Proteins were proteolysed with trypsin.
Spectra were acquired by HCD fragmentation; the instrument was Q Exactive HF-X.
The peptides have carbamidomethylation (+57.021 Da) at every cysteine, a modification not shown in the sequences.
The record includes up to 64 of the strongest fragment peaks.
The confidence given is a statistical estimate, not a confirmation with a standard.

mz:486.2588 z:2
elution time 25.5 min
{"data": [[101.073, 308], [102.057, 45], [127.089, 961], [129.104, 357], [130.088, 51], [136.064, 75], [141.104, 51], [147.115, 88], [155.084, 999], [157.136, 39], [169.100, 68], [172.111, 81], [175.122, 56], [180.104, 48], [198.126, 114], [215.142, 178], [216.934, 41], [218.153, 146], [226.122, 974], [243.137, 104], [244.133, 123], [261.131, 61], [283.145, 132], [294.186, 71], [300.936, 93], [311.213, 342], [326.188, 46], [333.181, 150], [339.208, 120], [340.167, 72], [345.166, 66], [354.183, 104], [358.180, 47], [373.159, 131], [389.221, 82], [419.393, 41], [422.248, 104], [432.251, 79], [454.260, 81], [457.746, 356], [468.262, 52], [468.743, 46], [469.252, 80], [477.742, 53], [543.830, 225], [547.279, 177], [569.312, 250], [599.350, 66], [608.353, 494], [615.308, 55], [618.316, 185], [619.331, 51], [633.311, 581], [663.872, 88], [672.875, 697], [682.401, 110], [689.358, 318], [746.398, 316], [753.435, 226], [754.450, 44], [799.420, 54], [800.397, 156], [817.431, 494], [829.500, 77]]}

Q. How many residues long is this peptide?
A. Residues: 10.

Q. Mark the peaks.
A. y1 at 147.115, y4 at 389.221, y6 at 633.311, y7 at 746.398, y8 at 817.431, y9(2+) at 457.746, b2 at 155.084, b3 at 226.122, b4 at 339.208, y1-H2O at 129.104, y1-NH3 at 130.088, y5-NH3 at 469.252, y6-CH4SO at 569.312, y7-CH4SO at 682.401, y8-CH4SO at 753.435, b5-CH4SO at 422.248, a2 at 127.089, a3 at 198.126, a4 at 311.213, precursor-CH4SO(2+) at 454.260, precursor-NH3(2+) at 477.742, int. PA-CO at 141.104, int. PA at 169.100, int. IM[Oxidation] at 261.131, int. PGGQ at 340.167, immonium Q at 101.073

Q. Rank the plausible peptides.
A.
1) GPAIM[Oxidation]PGGQK 99%

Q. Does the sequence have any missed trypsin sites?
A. None were missed.

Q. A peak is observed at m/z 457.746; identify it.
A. Peak at m/z 457.746, assigned y9(2+): the last 9 residues (PAIMPGGQK), charge 2+.